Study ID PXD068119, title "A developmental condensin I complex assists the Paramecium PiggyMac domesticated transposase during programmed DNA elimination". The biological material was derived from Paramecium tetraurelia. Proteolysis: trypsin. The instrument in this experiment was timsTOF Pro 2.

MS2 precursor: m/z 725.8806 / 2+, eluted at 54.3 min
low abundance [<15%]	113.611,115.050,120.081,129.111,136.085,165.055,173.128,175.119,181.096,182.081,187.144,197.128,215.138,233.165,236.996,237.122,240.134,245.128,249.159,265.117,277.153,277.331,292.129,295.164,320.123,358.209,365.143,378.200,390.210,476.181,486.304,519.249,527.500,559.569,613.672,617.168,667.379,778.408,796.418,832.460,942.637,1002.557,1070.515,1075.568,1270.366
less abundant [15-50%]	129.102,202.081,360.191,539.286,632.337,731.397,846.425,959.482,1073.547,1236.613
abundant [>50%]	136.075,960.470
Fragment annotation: 175.119 (y1 +R); 390.210 (y3 +SQ); 519.249 (y4 +E); 632.337 (y5 +I); 731.397 (y6 +V); 846.425 (y7 +D); 960.470 (y8 +N); 1073.547 (y9 +L); 1236.613 (y10 +Y); 215.138 (b2 +IT); 378.200 (b3 +Y); 197.128 (b2-H2O); 360.191 (b3-H2O); 187.144 (a2); 237.122 (int TY-CO); 249.159 (int YL-CO); 265.117 (int TY); 277.153 (int YL); 136.075 (Imm-Y)
Putative IDs:
#1 ITYLNDVIESQR [almost certain]
Calculated mass: 1449.7464 Da
Mass error: +0.2 ppm
Explained intensity: 61%
Bonds covered: 9 of 11
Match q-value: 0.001
Organism: Paramecium tetraurelia
Neutral mass: 1449.747 Da
Order taken from the database: I1-T2, S10-Q11